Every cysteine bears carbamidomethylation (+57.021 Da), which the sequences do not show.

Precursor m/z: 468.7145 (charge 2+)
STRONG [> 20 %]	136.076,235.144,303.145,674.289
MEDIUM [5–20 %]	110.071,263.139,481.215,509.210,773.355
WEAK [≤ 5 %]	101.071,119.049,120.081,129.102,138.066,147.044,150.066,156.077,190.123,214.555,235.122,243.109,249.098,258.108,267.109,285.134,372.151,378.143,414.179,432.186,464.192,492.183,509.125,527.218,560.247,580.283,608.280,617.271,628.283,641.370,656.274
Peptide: YVGGQEHF
P(correct): 0.99
PTMs: none
Precursor mass error: +0.8 ppm
Explained intensity: 84%
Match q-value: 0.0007
Precursor neutral mass: 935.414 Da
Stretches of unproven order: H7-F8
Annotation:
303.145  y2 +HF
432.186  y3 +E
560.247  y4 +Q
617.271  y5 +G
674.289  y6 +G
773.355  y7 +V
263.139  b2 +YV
285.134  y2-H2O
414.179  y3-H2O
656.274  y6-H2O
235.144  a2
243.109  int. GGQ
249.098  int. EH-H2O
258.108  int. QE
267.109  int. EH
372.151  int. GGQE
101.071  imm Q
110.071  imm H
120.081  imm F
136.076  imm Y

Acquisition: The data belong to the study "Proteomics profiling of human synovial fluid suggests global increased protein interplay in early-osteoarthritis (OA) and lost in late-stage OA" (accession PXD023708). The material is from Homo sapiens. Sample details: material: synovial fluid; clinical group: knee osteoarthritis. The peptides come from proteins digested with trypsin. Acquisition: HCD on Q Exactive HF-X.